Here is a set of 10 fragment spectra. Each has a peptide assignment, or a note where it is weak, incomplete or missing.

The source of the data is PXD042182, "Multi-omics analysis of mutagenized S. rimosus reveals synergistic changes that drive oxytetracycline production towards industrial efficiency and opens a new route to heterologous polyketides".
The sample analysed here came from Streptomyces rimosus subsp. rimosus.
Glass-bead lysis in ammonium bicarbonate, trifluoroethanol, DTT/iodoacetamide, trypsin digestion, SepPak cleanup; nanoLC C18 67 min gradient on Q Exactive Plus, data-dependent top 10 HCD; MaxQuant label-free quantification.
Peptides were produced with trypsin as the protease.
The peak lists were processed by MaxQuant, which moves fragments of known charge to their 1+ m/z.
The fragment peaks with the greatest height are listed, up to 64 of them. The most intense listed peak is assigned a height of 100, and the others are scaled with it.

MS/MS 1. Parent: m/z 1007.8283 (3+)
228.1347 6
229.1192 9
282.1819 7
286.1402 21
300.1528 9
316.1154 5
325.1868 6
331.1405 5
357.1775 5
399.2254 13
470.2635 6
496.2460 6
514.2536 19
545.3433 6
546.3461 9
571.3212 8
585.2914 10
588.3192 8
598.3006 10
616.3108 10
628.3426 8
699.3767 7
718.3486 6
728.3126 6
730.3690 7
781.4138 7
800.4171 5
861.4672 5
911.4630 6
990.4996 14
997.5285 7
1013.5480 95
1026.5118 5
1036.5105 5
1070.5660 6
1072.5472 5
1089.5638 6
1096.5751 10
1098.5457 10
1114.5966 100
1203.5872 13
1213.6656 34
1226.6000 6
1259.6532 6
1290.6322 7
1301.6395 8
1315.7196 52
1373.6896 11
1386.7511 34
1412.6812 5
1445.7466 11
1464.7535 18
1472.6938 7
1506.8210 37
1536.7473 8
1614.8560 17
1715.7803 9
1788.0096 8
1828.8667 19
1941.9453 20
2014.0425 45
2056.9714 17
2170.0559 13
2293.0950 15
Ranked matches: {"LATSGWIGGSVVNAGDGTHEHPTQALLDAF": "60%"}
Labelled peaks:
2293.0950: y23
1203.5872: y24^2
598.3006: b6-H2O
616.3108: b6
1536.7473: y14

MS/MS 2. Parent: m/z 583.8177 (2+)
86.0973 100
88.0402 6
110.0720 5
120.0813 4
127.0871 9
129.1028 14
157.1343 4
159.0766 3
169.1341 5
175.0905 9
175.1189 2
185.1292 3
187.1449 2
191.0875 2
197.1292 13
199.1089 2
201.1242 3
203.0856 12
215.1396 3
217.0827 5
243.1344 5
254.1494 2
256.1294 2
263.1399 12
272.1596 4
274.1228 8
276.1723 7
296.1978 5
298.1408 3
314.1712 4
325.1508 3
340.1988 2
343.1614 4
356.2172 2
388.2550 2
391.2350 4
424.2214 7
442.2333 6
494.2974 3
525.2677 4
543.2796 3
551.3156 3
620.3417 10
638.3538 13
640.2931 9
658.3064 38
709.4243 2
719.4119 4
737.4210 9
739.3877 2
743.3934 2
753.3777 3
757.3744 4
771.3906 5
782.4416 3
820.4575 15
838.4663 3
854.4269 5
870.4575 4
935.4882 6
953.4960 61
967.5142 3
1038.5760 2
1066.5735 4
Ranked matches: no reliable match

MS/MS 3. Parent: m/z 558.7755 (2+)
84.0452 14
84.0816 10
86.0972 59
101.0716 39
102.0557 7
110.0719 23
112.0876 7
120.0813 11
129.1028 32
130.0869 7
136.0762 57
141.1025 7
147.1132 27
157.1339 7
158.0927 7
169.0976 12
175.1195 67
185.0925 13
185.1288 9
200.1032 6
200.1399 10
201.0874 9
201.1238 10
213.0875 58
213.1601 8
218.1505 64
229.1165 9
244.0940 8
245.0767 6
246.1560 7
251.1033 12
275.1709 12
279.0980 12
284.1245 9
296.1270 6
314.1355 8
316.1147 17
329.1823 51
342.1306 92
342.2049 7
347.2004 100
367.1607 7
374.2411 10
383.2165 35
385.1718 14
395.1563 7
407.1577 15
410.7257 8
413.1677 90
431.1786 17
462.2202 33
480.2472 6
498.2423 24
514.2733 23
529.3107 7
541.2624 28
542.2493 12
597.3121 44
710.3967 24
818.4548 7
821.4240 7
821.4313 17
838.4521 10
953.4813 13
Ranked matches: {"YDQIVDHAR": "99%"}
Labelled peaks:
175.1195: y1
86.0972: imm L/I
136.0762: imm Y
597.3121: y5
101.0716: imm Q
383.2165: y3
498.2423: y4
710.3967: y6
110.0719: imm H
407.1577: b3
84.0452: imm Q-NH3
953.4813: y8
279.0980: b2
251.1033: a2
838.4521: y7
410.7257: y7-H2O^2
821.4240: y7-NH3
158.0927: y1-NH3
112.0876: imm R-NH3
246.1560: y2

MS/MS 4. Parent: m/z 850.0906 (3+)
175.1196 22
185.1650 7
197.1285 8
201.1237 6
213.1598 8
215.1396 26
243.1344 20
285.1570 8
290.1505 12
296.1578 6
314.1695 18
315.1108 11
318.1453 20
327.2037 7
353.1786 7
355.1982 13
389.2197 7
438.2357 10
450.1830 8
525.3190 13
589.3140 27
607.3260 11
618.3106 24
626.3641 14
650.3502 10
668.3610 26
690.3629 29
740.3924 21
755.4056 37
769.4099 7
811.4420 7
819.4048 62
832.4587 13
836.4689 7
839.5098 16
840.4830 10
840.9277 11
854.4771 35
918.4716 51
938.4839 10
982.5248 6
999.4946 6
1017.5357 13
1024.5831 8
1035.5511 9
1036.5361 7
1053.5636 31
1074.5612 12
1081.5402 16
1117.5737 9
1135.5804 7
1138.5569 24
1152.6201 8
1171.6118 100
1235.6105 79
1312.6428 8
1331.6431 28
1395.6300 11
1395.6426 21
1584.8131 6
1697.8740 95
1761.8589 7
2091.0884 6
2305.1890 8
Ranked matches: {"ELAPTGVTVNAVC(+57.02)PGYVETPM(+15.99)AVR with an M+1 precursor": "98%"}
Labelled peaks:
1171.6118: y11-CH4SO
1235.6105: y11
819.4048: y7
918.4716: y8
755.4056: y7-CH4SO
854.4771: y8-CH4SO
1053.5636: b11
690.3629: y6
1331.6431: y12-CH4SO
589.3140: y5
668.3610: b7
215.1396: a2
618.3106: y11^2
1138.5569: y10
175.1196: y1
1395.6426: y12
318.1453: int. PGY
243.1344: b2
314.1695: b3
1081.5402: y9
626.3641: y6-CH4SO
525.3190: y5-CH4SO
1017.5357: y9-CH4SO
355.1982: int. PTGV
1074.5612: y10-CH4SO
315.1108: int. C(+57.02)PG
650.3502: b7-H2O
1035.5511: b11-H2O
285.1570: int. VNA
1152.6201: b12
1036.5361: b11-NH3
769.4099: b8
982.5248: b10
296.1578: b3-H2O
201.1237: int. VT

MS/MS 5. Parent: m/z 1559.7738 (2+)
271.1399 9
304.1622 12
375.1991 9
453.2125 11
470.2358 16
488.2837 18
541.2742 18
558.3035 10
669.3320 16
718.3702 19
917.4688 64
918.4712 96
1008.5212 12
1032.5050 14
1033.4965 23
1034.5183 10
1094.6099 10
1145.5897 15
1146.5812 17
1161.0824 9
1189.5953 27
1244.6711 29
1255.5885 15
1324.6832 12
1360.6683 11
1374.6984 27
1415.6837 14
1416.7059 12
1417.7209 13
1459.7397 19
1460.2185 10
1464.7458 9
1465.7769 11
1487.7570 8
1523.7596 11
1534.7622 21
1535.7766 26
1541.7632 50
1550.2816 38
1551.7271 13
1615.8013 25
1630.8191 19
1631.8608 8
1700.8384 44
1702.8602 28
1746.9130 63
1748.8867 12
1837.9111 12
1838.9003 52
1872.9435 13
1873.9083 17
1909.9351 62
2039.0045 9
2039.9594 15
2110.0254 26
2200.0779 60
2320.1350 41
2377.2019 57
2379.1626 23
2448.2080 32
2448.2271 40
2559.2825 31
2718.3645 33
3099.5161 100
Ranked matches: {"AQAQAAQAGPLAEAHAQ(+0.98)QEVLDAQTELAER with an M+2 precursor": "80%", "AQAQAAQAGPLAEAHAQQ(+0.98)EVLDAQTELAER with an M+2 precursor": "5%"}
Labelled peaks under the best match:
918.4712: y8 iso1
917.4688: y8
1909.9351: y17
2200.0779: b22
2377.2019: y22
1838.9003: y16
2320.1350: y21
1550.2816: p-NH3^2
2718.3645: y26
2448.2080: y23
2559.2825: y24-NH3
1244.6711: y11
1189.5953: b13-H2O
2110.0254: y19
1615.8013: b17
718.3702: y6
1630.8191: y14
488.2837: y4
541.2742: b6
470.2358: b5
669.3320: b7
1145.5897: y10
1032.5050: y9
1415.6837: b15
304.1622: y2
453.2125: b5-NH3
1034.5183: b21-NH3^2
375.1991: y3
271.1399: b3
2039.0045: y18

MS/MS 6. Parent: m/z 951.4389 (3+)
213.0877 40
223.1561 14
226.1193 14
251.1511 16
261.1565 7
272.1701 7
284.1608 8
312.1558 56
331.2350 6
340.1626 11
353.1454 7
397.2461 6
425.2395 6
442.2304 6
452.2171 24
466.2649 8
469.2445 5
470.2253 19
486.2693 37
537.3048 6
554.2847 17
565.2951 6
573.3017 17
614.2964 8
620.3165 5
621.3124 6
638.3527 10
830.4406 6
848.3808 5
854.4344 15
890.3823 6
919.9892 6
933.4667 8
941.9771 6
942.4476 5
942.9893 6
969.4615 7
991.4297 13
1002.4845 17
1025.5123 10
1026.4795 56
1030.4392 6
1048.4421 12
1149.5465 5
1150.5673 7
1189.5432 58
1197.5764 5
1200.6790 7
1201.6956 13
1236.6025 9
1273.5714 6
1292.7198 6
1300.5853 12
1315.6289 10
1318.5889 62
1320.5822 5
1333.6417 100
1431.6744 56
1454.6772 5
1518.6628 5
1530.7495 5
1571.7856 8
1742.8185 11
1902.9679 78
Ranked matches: {"HIYEAM(+15.99)ETGPQNMPSFGDGSLSPQNK with an M+1 precursor": "85%"}
Labelled peaks:
1333.6417: y13
486.2693: y4
1002.4845: y10
573.3017: y5
251.1511: b2
223.1561: a2
991.4297: b8
1048.4421: b9
340.1626: int. PQN
1315.6289: y13-H2O
1236.6025: y12
614.2964: b5
261.1565: y2
830.4406: y8
1273.5714: b11
890.3823: b7
1030.4392: b9-H2O
469.2445: y4-NH3
1518.6628: b13
1149.5465: y11

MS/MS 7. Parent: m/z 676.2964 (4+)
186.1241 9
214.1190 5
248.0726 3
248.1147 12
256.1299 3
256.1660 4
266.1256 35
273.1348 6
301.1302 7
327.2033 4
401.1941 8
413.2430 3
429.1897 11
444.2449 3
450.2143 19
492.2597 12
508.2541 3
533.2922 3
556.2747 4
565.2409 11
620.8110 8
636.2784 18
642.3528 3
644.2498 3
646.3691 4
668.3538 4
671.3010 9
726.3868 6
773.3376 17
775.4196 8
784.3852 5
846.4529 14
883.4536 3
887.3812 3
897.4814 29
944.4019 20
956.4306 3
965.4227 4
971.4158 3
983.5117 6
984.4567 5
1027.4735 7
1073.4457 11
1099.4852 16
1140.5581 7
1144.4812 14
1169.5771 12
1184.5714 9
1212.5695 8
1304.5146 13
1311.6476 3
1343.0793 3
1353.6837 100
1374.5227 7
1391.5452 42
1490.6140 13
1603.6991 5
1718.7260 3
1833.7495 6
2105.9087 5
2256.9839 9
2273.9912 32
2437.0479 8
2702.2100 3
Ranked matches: {"GAHYPASK(+57.02)DDLVSC(+57.02)AEGNHADSGMR": "65%", "GAHYPASKD(+57.02)DLVSC(+57.02)AEGNHADSGMR": "5%"}
Labelled peaks under the best match:
1391.5452: y13
266.1256: b3
2273.9912: y21
944.4019: y9
450.2143: y4
636.2784: y6
773.3376: y7
1099.4852: b10
1144.4812: y11
1490.6140: y14
1304.5146: y12
248.1147: b3-H2O
1073.4457: y10
429.1897: b4
565.2409: y5
2256.9839: y21-NH3
1184.5714: a11
671.3010: int. PASK(+57.02)DD
1212.5695: b11
2437.0479: y22
401.1941: a4
301.1302: int. HY
1374.5227: y13-NH3
1833.7495: y17
273.1348: int. HY-CO
2105.9087: y19
984.4567: b9
1603.6991: y15
965.4227: b18^2
556.2747: int. PASK(+57.02)D
1718.7260: y16
887.3812: y8
248.0726: int. SC(+57.02)
1311.6476: b12
256.1299: int. PAS
644.2498: y12-NH3^2

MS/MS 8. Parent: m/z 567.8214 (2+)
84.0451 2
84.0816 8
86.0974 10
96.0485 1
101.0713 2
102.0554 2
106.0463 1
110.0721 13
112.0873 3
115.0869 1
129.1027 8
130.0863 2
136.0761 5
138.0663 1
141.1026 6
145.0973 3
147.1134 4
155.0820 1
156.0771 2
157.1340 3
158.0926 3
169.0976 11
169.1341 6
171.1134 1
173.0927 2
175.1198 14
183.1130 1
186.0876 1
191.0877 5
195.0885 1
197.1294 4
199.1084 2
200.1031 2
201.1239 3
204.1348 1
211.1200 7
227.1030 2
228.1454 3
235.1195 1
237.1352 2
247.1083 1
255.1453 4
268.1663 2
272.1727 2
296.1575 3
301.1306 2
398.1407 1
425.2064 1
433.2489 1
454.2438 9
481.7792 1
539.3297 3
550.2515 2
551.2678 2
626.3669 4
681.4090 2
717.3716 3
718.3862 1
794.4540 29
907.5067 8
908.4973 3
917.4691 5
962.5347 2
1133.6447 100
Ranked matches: {"TAPAPAPRPEK": "55%", "ARPELPAQPR": "10%"}
Labelled peaks under the best match:
794.4540: y7
129.1027: y1-H2O
84.0816: imm K-NH3
147.1134: y1
626.3669: y5
145.0973: a2
112.0873: imm R-NH3
130.0863: y1-NH3
962.5347: y9
102.0554: imm E
173.0927: b2
84.0451: imm E-H2O
433.2489: y8^2
481.7792: y9^2
155.0820: b2-H2O

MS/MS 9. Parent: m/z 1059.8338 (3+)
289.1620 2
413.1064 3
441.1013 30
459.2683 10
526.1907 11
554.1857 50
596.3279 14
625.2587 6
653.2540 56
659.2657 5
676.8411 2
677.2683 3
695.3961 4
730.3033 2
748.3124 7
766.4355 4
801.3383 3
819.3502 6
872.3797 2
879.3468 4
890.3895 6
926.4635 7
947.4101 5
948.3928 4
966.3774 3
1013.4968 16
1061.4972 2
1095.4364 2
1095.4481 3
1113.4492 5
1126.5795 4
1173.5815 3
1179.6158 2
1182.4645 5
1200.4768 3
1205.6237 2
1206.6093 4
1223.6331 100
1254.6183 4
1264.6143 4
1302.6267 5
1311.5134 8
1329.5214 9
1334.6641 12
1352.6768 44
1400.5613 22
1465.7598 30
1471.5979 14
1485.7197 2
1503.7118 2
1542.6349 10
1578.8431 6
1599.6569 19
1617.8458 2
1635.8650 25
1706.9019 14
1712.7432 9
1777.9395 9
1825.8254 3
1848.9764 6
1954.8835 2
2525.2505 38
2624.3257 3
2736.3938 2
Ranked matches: {"C(+39.99)C(+57.02)HLVPESFSEAAAGLIEPLSC(+57.02)AVHGLNR": "75%"}
Labelled peaks:
1223.6331: y11
653.2540: b5
554.1857: b4
1352.6768: y12
2525.2505: y24
1465.7598: y13
441.1013: b3
1635.8650: y15
1400.5613: b12
1599.6569: b15
1013.4968: y9
1471.5979: b13
1706.9019: y16
596.3279: y5
1334.6641: y12-H2O
526.1907: a4
459.2683: y4
1542.6349: b14
1329.5214: b11
1712.7432: b16
1777.9395: y17
1311.5134: b11-H2O
926.4635: y8
625.2587: a5
1578.8431: y14
1848.9764: y18
1182.4645: b10-H2O
1113.4492: b9
1126.5795: y10
695.3961: y6
879.3468: b7
1254.6183: y24-NH3^2
766.4355: y7
1206.6093: y11-NH3
413.1064: a3
2624.3257: y25
1825.8254: b17
966.3774: b8
1200.4768: b10
1205.6237: y11-H2O
1954.8835: b18
1095.4364: b9-H2O
289.1620: y2
676.8411: y12^2
1617.8458: y15-H2O

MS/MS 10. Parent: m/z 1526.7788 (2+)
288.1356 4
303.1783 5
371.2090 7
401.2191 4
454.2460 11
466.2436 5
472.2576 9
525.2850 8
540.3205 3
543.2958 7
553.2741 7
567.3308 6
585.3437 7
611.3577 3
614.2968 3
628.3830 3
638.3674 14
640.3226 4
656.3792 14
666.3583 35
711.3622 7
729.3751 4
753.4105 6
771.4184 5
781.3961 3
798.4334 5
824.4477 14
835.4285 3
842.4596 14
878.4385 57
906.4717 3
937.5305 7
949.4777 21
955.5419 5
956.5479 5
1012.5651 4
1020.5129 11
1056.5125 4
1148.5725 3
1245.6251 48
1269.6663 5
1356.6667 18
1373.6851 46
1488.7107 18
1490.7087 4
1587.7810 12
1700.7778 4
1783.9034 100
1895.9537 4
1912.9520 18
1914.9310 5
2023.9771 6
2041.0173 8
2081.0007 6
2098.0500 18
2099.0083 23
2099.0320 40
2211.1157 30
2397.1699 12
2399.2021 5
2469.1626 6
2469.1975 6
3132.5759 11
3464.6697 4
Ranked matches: {"ALTWLAWLGQEPVVDQPQAAPDLSYGAR": "95%"}
Labelled peaks:
1783.9034: y17
878.4385: y8
1245.6251: y12
1373.6851: y13
666.3583: y6
2211.1157: y21
949.4777: y9
1912.9520: y18
1356.6667: y13-NH3
1488.7107: y14
824.4477: b7-H2O
656.3792: b6
842.4596: b7
638.3674: b6-H2O
1587.7810: y15
1020.5129: y10
454.2460: b4-H2O
472.2576: b4
2041.0173: y19
553.2741: y5
371.2090: int. WLA
585.3437: b5
937.5305: b8-H2O
2081.0007: y20-NH3
2023.9771: y19-NH3
567.3308: b5-H2O
956.5479: b8 iso1
955.5419: b8
466.2436: y4
303.1783: y3
1269.6663: b11
401.2191: int. LTW
288.1356: int. TW
1012.5651: b9
628.3830: a6
1148.5725: y11